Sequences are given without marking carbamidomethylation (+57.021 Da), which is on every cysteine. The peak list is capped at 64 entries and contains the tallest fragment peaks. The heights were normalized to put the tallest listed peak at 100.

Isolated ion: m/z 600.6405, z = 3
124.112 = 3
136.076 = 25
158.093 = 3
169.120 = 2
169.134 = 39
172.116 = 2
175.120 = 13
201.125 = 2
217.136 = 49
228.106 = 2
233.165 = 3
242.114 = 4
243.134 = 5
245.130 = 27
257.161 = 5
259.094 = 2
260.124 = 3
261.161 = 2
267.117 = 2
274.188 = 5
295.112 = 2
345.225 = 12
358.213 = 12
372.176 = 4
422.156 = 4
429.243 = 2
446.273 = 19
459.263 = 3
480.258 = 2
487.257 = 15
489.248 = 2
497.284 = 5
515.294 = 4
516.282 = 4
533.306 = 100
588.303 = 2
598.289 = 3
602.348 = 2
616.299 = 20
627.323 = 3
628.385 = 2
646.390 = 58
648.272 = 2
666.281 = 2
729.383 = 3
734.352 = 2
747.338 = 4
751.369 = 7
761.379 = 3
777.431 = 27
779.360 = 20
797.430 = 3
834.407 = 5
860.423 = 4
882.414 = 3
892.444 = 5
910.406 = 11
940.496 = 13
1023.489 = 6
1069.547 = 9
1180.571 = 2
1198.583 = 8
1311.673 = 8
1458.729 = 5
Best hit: LMPFLEEYMISTAVR (confidence 0.99)
Mass error: -0.1 ppm
Share of listed intensity explained: 81%
Bonds covered: 13 of 14
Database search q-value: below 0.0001
Fragment annotation: 136.076 immonium Y, 158.093 y(1)-17, 175.120 y(1), 201.125 int(IS), 217.136 a(2), 233.165 int(FL-28), 242.114 int(STA-18), 243.134 int(LE), 245.130 b(2), 257.161 y(2)-17, 259.094 int(EE), 260.124 int(STA), 261.161 int(FL), 267.117 int(YM-28), 274.188 y(2), 295.112 int(YM), 345.225 y(3), 358.213 int(PFL), 372.176 int(LEE), 422.156 int(EEY), 429.243 y(4)-17, 446.273 y(4), 487.257 int(PFLE), 515.294 y(5)-18, 516.282 y(5)-17, 533.306 y(5), 616.299 int(PFLEE), 628.385 y(6)-18, 646.390 y(6), 777.431 y(7), 779.360 int(PFLEEY), 860.423 b(7), 940.496 y(8), 1023.489 b(8), 1069.547 y(9), 1180.571 y(10)-18, 1198.583 y(10), 1311.673 y(11), 1458.729 y(12)

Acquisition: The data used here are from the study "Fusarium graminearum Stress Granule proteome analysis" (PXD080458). The sample under study is from Fusarium graminearum. The sample: extract: stress granule-enriched fraction. Digestion protease: trypsin. Instrument | Q Exactive.